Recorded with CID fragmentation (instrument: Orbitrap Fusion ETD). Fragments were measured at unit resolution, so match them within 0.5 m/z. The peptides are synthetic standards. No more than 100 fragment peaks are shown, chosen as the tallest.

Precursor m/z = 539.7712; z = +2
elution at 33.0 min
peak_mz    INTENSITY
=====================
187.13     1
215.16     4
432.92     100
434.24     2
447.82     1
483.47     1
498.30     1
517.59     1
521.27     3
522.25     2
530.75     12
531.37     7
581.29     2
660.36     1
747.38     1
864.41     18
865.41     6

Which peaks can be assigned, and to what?
434.24 y3+
864.41 y7+
432.92 y7++
215.16 b2+
498.30 b5+
187.13 a2+
530.75 precursor-H2O++
865.41 y7+ isotope

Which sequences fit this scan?
LTPDAFVC[Carbamidomethyl]R - high

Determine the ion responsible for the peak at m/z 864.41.
Ion: y7+. m/z: 864.41. Corresponds to the last 7 residues (PDAFVCR), charge 1+.

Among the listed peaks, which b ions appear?
b2 and b5.

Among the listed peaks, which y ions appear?
y3 and y7.